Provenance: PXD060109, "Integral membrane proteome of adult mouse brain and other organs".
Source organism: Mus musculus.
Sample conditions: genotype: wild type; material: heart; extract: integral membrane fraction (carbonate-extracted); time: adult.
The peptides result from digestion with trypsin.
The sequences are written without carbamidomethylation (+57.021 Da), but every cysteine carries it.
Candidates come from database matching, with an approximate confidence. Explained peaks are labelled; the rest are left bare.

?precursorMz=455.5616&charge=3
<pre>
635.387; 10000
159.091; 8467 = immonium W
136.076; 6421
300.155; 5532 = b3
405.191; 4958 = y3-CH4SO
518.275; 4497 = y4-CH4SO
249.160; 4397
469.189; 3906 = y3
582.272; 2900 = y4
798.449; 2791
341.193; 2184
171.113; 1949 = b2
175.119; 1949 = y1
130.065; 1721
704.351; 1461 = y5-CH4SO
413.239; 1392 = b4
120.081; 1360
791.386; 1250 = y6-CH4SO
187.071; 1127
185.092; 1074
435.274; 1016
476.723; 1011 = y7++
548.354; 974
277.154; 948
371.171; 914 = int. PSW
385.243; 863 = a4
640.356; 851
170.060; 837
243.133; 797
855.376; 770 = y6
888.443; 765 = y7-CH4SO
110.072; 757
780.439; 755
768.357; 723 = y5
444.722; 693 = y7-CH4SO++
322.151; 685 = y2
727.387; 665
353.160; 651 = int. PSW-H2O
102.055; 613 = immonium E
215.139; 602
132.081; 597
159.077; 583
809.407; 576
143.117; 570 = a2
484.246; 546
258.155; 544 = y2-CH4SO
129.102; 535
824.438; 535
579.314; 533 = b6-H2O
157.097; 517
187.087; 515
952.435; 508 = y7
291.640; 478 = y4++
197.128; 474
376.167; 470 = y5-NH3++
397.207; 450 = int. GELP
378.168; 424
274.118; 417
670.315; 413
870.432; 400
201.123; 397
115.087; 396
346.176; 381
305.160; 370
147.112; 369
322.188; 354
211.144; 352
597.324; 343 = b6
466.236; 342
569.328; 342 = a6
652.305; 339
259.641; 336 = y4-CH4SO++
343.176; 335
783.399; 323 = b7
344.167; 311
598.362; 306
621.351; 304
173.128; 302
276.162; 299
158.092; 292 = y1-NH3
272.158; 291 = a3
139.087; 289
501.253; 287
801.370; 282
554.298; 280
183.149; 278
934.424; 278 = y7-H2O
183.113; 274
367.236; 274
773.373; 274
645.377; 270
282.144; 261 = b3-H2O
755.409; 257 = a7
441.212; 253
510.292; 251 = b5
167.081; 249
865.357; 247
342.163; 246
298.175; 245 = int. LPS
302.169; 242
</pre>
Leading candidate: LGELPSWIM[Oxidation]M[Oxidation]R (confidence 99%)
Chemical formula: C60H97N15O17S2
Calculated mass: 1363.6628 Da
Precursor error: +0.1 ppm
Bonds covered: 9 of 10
Protein match: ATP synthase F(0) complex subunit f, mitochondrial (Atp5mf, P56135)
Residues: 17-27
Species: Mus musculus